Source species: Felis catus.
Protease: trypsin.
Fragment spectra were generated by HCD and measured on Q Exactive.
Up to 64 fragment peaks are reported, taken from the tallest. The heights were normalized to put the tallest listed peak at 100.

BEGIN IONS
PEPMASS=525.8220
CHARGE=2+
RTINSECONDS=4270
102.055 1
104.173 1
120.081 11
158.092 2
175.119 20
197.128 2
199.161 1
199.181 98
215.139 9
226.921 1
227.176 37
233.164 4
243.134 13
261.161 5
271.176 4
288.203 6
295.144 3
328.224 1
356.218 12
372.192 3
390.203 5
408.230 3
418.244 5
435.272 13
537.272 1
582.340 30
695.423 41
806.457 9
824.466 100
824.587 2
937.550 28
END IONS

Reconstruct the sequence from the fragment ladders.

A neutral mass of 1049.629 Da follows from the precursor at m/z 525.8220 with charge 2+.

Take water plus a proton (19.018) as the start and read the y series from the C-terminus:
y1 175.119: +156.101 = R
y2 288.203: +113.084 = L/I
y3 435.272: +147.069 = F
y4 582.340: +147.068 = F
y5 695.423: +113.083 = L/I
y6 824.466: +129.043 = E
y7 937.550: +113.084 = L/I
From the last y ion up to MH+: 113.09 = L/I

b series from the N-terminal end, starting value H+ (1.007):
b2 227.176: +226.169 = tentatively L/I + L/I
b3 356.218: +129.042 = E

The matching peptide is ILELFFLR; 1049.627 Da is its calculated mass. The ladders do not distinguish L from I.

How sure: 99%
What each peak is:
| m/z | ion |
|---|---|
| 102.055 | imm(E) |
| 120.081 | imm(F) |
| 158.092 | y_1-NH3 |
| 175.119 | y_1 |
| 199.181 | a_2 |
| 215.139 | int LE-CO |
| 227.176 | b_2 |
| 233.164 | int LF-CO |
| 243.134 | int LE |
| 261.161 | int LF |
| 271.176 | y_2-NH3 |
| 288.203 | y_2 |
| 295.144 | int FF |
| 328.224 | a_3 |
| 356.218 | b_3 |
| 372.192 | int ELF-H2O |
| 390.203 | int ELF |
| 408.230 | int LFF |
| 418.244 | y_3-NH3 |
| 435.272 | y_3 |
| 537.272 | int ELFF |
| 582.340 | y_4 |
| 695.423 | y_5 |
| 806.457 | y_6-H2O |
| 824.466 | y_6 |
| 937.550 | y_7 |